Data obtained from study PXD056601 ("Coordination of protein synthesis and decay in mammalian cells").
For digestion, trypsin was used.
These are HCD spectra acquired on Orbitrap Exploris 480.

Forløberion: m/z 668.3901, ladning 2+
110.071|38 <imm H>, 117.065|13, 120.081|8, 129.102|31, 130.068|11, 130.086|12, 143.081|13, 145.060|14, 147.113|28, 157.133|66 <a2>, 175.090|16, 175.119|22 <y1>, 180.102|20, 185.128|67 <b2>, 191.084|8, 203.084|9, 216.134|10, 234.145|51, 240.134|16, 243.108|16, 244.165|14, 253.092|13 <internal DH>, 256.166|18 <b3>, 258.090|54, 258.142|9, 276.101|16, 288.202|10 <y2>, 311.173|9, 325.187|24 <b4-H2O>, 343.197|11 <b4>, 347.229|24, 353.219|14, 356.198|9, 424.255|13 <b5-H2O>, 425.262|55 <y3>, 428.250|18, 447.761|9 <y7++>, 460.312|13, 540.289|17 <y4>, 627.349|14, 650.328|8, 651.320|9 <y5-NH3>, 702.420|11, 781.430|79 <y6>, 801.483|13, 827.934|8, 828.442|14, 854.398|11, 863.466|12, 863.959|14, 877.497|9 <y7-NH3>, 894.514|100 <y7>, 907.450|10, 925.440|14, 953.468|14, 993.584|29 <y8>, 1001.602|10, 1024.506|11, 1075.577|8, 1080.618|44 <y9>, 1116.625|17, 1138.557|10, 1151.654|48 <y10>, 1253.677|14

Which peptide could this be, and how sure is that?
ALASVLLQDHIR (firm)

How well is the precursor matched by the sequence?
The m/z calculates to 668.3908, so the error is -1.0 ppm.